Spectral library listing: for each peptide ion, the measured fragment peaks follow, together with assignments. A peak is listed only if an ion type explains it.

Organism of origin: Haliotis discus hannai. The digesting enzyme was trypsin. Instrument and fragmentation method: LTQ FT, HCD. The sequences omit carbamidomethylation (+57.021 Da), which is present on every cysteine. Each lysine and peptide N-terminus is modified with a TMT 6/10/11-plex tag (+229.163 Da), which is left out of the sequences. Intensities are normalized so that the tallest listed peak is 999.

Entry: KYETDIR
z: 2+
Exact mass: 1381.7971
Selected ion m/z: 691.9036
1095.607|308 [b5]
980.581|19 [b4]
879.532|39 [b3]
851.536|21 [a3]
796.381|13 [y6]
750.489|21 [b2]
722.495|15 [a2]
683.390|27 [parent-NH3²⁺]
587.427|83 [b1]
559.432|27 [a1]
548.307|101 [b5²⁺]
504.276|22 [y4]
288.202|999 [y2]
271.176|70 [y2-NH3]
270.192|14 [y2-H2O]
230.170|116 [whole tag]
175.119|215 [y1]
158.092|30 [y1-NH3]
Reliability: 0.99